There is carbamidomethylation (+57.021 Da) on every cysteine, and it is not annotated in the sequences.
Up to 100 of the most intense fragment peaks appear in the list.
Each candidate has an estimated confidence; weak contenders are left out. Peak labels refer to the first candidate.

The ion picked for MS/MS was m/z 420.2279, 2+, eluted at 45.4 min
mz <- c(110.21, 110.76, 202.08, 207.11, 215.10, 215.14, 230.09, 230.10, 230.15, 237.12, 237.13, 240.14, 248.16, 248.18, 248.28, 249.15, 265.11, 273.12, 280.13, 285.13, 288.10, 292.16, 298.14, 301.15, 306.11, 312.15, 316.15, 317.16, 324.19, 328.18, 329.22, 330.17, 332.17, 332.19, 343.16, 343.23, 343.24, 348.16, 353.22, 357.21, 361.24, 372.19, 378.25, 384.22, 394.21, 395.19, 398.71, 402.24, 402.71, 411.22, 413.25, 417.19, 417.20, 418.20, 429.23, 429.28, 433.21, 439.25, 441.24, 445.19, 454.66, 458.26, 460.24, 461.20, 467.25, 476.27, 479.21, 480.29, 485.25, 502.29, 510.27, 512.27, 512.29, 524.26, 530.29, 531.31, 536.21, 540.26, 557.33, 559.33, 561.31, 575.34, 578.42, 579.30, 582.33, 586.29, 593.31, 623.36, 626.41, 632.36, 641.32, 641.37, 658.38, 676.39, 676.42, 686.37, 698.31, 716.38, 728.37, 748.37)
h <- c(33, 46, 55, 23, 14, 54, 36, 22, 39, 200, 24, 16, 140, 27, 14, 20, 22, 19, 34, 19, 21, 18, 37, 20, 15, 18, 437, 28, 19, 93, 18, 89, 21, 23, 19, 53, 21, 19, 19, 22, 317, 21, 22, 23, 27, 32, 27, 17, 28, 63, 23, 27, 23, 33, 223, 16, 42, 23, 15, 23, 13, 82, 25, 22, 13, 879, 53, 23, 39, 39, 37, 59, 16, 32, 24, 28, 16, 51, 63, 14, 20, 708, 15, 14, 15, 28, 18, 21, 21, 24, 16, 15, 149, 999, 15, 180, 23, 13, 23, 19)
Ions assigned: 248.16 [y2], 361.24 [y3], 476.27 [y4], 575.34 [y5], 676.39 [y6], 479.21 [b4], 230.15 [y2-18], 343.23 [y3-18], 458.26 [y4-18], 557.33 [y5-18], 658.38 [y6-18], 461.20 [b4-18], 237.12 [a2], 411.22 [p-18^2+], 215.10 [internal VD], 215.14 [internal LT], 298.14 [internal TVD-18], 316.15 [internal TVD], 328.18 [internal VDL], 330.17 [internal DLT], 429.23 [internal TVDL]
Best match: YTVDLTK
Posterior probability: 99%
Modified residues: none | Formula: C38H62N8O13 | Calculated mass: 838.4436 Da | Mass error: -2.8 ppm | Bonds covered: 5 of 6 | Protein match: Succinate dehydrogenase [ubiquinone] iron-sulfur subunit, mitochondrial (sdh2, P21911) | Protein positions: 66-72 | Taxon: Schizosaccharomyces pombe | Measured neutral mass: 838.441 Da

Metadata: Derived from Schizosaccharomyces pombe 927. Experimental condition: material: mitochondria; extract: anti-cMyc immunoprecipitate. The protein sample was treated with trypsin for digestion. The mass spectrometer used for acquisition was timsTOF Pro.